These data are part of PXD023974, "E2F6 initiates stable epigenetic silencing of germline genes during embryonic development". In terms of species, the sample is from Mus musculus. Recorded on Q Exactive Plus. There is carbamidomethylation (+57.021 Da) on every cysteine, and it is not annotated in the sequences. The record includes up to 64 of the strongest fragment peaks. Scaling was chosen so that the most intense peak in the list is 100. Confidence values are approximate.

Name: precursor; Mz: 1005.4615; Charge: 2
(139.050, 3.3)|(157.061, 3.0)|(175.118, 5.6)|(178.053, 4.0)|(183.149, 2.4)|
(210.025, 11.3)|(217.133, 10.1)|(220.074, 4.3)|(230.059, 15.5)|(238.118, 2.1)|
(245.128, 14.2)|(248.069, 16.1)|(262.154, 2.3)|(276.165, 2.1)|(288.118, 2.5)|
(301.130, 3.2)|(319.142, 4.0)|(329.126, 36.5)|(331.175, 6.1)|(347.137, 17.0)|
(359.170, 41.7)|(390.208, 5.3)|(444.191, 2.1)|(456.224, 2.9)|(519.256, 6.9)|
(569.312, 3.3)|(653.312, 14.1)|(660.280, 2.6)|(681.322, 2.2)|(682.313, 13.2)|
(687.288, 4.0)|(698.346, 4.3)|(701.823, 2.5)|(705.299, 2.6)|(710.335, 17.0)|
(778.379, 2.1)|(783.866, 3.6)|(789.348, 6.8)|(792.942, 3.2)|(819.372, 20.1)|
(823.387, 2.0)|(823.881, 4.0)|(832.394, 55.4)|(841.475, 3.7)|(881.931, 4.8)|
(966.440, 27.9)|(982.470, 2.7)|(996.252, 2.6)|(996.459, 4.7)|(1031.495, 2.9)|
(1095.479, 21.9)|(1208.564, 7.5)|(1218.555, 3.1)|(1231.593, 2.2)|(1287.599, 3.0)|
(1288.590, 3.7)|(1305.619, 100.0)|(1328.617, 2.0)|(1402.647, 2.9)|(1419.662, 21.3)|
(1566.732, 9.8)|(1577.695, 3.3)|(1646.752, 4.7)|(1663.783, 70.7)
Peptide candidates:
1) CSVPFNPIEFHYENTR - confident, 99%
Molecular formula: C90H128N24O27S
Error: -0.8 ppm
Share of listed intensity explained: 89%
Measured neutral mass: 2008.908 Da
Order not fixed by the main ion series: C1-S2
Interpreted peaks: y1 (175.118), internal PF-CO (217.133), a2 (220.074), b2-H2O (230.059), internal PF (245.128), b2 (248.069), y2 (276.165), internal HY (301.130), a3 (319.142), b3-H2O (329.126), b3 (347.137), internal PFN (359.170), y3 (390.208), b4 (444.191), internal PFNP (456.224), y4 (519.256), internal PFNPI (569.312), y10²⁺ (653.312), y5 (682.313), b6-H2O (687.288), internal PFNPIE (698.346), y11-NH3²⁺ (701.823), b6 (705.299), y11²⁺ (710.335), y12²⁺ (783.866), y6 (819.372), y13-H2O²⁺ (823.387), y13-NH3²⁺ (823.881), y13²⁺ (832.394), y14²⁺ (881.931), y7 (966.440), precursor-H2O²⁺ (996.459), y8 (1095.479), y9 (1208.564), y10-H2O (1287.599), y10-NH3 (1288.590), y10 (1305.619), y11 (1419.662), y12 (1566.732), y13-NH3 (1646.752), y13 (1663.783)